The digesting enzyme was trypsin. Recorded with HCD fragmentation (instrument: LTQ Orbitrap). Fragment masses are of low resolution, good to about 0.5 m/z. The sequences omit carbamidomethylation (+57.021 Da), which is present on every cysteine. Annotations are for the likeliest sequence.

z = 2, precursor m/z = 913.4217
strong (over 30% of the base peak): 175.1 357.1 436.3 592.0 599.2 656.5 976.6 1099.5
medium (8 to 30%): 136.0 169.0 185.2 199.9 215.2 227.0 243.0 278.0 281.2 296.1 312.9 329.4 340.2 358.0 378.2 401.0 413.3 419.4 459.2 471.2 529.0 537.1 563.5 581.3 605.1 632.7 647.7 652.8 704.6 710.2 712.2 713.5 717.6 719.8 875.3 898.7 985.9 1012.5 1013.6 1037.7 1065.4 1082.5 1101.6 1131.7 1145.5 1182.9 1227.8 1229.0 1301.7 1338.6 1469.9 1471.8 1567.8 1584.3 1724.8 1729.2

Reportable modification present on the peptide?
None.

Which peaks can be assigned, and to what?
175.1 is y1; 436.3 is y3; 712.2 is y5; 898.7 is y7; 1012.5 is y8; 1099.5 is y9; 1469.9 is y12; 243.0 is b2; 357.1 is b3; 1082.5 is y9-NH3; 1338.6 is y11-H2O; 340.2 is b3-NH3; 710.2 is b6-NH3; 215.2 is a2; 329.4 is a3; 581.3 is b5-H2O or y4-H2O; 599.2 is y4 or b5; 1227.8 is y10 or b11; 136.0 is immonium Y; 358.0 is b3+i

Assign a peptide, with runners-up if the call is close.
1) IENLEQSNEGIYTCR - 0.99

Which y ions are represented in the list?
y1, y3, y5, y7, y8, y9 and y12.

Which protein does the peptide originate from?
Basement membrane-specific heparan sulfate proteoglycan core protein isoform X1 (hspg2, A0A8M9PWV8), residues 2748 to 2762.

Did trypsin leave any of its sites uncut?
None were missed.